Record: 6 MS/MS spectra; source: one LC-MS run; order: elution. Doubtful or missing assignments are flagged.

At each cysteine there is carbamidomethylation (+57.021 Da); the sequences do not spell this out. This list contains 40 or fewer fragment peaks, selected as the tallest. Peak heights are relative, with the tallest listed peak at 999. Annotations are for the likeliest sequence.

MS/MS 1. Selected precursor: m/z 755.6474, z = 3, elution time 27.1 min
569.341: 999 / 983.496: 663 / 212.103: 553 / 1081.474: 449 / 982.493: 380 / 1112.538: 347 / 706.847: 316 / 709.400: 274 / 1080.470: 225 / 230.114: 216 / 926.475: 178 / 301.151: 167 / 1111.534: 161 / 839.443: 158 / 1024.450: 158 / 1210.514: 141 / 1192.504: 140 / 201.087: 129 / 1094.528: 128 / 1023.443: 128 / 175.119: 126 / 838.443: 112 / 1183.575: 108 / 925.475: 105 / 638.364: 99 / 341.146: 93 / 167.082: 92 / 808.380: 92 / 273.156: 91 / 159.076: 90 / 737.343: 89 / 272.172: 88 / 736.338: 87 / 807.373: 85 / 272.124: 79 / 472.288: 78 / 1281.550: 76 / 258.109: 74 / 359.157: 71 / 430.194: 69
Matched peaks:
175.119  y1 +R
1023.443  b9
1024.450  b9 iso1
Peptide call: RASYDSVEDSSESENS[Phospho]PVAR (35%) or RASYDSVEDSSES[Phospho]ENSPVAR (15%) or RASYDSVEDS[Phospho]SESENSPVAR (5%)
Measured neutral mass: 2263.920 Da

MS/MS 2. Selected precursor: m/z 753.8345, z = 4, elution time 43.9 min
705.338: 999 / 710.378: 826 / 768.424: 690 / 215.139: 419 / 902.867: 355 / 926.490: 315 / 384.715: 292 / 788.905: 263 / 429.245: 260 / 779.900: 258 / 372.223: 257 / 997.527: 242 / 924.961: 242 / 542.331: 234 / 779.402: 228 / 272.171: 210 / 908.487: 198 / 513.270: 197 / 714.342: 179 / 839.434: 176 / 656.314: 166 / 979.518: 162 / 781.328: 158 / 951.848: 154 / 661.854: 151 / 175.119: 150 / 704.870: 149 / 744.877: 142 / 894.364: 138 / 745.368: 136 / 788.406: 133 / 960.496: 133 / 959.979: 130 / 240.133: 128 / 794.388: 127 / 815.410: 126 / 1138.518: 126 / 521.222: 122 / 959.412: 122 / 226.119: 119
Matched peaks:
372.223  y3 +PQK
429.245  y4 +G
542.331  y5 +L
768.424  y7 +PE
384.715  y7++
926.490  y9 +GT
997.527  y10 +A
951.848  b16++
781.328  b21+++
908.487  y9-H2O
979.518  y10-H2O
815.410  b7-H3PO4
902.867  b16-H3PO4++
959.412  b17-H3PO4++
Peptide call: SKDKWS[Phospho]TDQEDGSDQDLAGTPELGPQK (30%) or S[Phospho]KDKWSTDQEDGSDQDLAGTPELGPQK (30%) or SKDKWSTDQEDGS[Phospho]DQDLAGTPELGPQK (20%) or SKDKWST[Phospho]DQEDGSDQDLAGTPELGPQK (15%)
Measured neutral mass: 3011.309 Da

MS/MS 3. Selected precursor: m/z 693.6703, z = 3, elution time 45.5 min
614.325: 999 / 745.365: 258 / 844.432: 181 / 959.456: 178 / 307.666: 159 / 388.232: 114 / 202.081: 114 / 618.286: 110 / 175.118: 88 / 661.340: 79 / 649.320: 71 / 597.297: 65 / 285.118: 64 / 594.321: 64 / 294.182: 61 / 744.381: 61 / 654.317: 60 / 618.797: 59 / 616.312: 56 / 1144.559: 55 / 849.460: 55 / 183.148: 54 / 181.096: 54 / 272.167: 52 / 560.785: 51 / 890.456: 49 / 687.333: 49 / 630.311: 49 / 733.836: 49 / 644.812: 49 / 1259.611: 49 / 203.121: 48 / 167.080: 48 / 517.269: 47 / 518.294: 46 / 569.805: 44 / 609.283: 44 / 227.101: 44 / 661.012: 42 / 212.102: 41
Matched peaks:
175.118  y1 +R
388.232  y3 +VN
517.269  y4 +E
614.325  y5 +P
307.666  y5++
745.365  y6 +M
844.432  y7 +V
959.456  y8 +D
1144.559  y10 +GK
1259.611  y11 +D
630.311  y11++
202.081  b2 +SN
618.286  b11++
597.297  y5-NH3
285.118  b3-H3PO4
609.283  b11-H2O++
661.012  parent-H3PO4+++
227.101  internal PE
661.340  parent-H3PO4+++ iso1
Peptide call: SNT[Phospho]PIKVDGKDVMPEVNR (95%)
Error: +1.1 ppm; Cleavages seen: 10 of 17; Measured neutral mass: 2077.989 Da

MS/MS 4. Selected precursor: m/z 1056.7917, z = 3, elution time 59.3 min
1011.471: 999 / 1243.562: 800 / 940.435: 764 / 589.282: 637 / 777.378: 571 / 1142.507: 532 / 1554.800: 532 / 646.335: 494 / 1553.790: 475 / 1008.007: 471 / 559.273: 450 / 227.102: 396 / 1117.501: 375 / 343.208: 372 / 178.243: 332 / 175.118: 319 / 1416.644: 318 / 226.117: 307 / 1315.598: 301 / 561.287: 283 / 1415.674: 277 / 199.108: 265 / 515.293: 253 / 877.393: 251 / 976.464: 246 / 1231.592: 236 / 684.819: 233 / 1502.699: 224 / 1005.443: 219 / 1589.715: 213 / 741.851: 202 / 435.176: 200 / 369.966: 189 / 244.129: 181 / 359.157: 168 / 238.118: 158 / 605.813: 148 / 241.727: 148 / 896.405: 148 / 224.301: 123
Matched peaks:
175.118  y1 +R
343.208  y3 +PA
515.293  y5 +AT
646.335  y6 +M
777.378  y7 +M
940.435  y8 +Y
1011.471  y9 +A
1142.507  y10 +M
1243.562  y11 +T
1502.699  y14 +STA
1589.715  y15 +S
244.129  b2 +DK
589.282  b5 +AHH
226.117  b2-H2O
227.102  b2-NH3
561.287  a5
199.108  internal TP
435.176  internal MMAT
Peptide call: DKAHHPLSGS[Phospho]PEENSSTATMAYMMATPAR (70%) or DKAHHPLS[Phospho]GSPEENSSTATMAYMMATPAR (15%) or DKAHHPLSGSPEENS[Phospho]STATMAYMMATPAR (5%)
Measured neutral mass: 3167.353 Da

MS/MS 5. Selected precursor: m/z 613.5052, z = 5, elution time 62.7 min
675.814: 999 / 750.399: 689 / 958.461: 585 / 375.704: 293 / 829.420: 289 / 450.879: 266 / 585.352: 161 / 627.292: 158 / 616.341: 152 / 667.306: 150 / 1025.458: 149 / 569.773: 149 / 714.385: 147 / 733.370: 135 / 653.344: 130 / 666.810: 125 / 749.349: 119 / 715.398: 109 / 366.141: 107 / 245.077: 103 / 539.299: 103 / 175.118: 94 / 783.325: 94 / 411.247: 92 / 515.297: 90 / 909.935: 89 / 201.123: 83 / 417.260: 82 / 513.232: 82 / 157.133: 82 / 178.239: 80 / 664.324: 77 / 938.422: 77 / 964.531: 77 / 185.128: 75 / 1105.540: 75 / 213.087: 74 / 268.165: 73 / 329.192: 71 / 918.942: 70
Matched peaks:
175.118  y1 +R
411.247  y3 +VH
539.299  y4 +Q
653.344  y5 +N
750.399  y6 +P
375.704  y6++
964.531  y8 +TL
185.128  b2 +LA
366.141  b3 +T[Phospho]
733.370  y6-NH3
268.165  b3-H3PO4
157.133  a2
Peptide call: LAT[Phospho]PEDKQDIDKQYVGFATLPNQVHR (80%) or LATPEDKQDIDKQY[Phospho]VGFATLPNQVHR (10%)
Measured neutral mass: 3062.490 Da

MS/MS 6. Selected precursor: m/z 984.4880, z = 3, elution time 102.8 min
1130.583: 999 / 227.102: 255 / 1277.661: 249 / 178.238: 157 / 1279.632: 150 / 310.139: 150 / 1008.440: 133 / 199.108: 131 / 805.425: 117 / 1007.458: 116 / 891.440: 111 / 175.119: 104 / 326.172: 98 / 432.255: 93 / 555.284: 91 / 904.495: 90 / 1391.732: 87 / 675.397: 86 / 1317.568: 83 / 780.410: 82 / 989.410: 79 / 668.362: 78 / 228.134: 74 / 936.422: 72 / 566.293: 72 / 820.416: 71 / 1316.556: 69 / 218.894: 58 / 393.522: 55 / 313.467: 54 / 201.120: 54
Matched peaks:
175.119  y1 +R
432.255  y4 +SGL
805.425  y7 +MLE
904.495  y8 +V
1130.583  y10 +PE
1277.661  y11 +F
936.422  b9
1007.458  b10 +A
1391.732  y26-H3PO4++
1316.556  b13-H2O
199.108  internal PE-CO
227.102  internal PE
228.134  internal LN
326.172  internal PEV
668.362  internal PETLNL
1317.568  b13-H2O iso1
Peptide call: AVATS[Phospho]PSLEAPETLNLFPEVMLESGLR (65%) or AVATSPS[Phospho]LEAPETLNLFPEVMLESGLR (15%) or AVAT[Phospho]SPSLEAPETLNLFPEVMLESGLR (10%)
Measured neutral mass: 2950.442 Da

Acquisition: Sampled organism(s): Mus musculus. Cortex homogenized in ammonium bicarbonate with inhibitors, acetone precipitated, reduced/alkylated (iodoethanol), barocycler trypsin digestion, C18 desalting, PolyMAC phosphopeptide enrichment; nanoLC C18 160-min gradient, Orbitrap Fusion Lumos DDA HCD. Recorded for this sample: strain: C57; material: sensorimotor cortex homogenate; treatment: alpha-synuclein preformed fibrils; time: 3 months post-injection; extract: phosphopeptide enrichment (PolyMAC). Protein digestion was performed with trypsin. For these measurements the instrument was Orbitrap Fusion Lumos and fragmentation was done by HCD.